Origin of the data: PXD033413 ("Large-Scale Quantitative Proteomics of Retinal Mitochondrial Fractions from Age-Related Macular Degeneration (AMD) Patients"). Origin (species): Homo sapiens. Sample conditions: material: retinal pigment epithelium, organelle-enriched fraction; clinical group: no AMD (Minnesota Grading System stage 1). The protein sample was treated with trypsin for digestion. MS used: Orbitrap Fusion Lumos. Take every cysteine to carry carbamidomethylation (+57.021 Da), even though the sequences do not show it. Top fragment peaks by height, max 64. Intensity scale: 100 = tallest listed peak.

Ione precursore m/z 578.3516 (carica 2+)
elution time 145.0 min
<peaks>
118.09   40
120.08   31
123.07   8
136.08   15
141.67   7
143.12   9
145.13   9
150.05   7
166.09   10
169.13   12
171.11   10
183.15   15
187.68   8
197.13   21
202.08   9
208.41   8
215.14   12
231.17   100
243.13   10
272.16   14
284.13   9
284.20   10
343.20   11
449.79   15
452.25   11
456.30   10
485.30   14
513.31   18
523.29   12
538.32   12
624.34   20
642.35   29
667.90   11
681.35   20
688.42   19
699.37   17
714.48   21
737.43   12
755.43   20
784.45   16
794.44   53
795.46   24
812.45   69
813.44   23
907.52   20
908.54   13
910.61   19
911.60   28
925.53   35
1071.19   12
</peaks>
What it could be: {"TGLAGLEIGILV": "high, 99%"}
Mods: none | Molecular formula: C53H94N12O16 | Calculated monoisotopic mass: 1154.6911 Da | Precursor error: -2.1 ppm | Cleavages seen: 8 of 11 | Species: Homo sapiens | Measured neutral mass: 1154.689 Da
Peak annotations: 118.09 y1, 143.12 int(GL-CO), 171.11 int(GL), 215.14 int(LE-CO), 231.17 y2, 243.13 int(LE), 272.16 b3, 284.20 int(IGI), 343.20 b4, 513.31 b6, 624.34 b7-H2O, 642.35 b7, 737.43 b8-H2O, 755.43 b8, 794.44 b9-H2O, 812.45 b9, 907.52 b10-H2O, 925.53 b10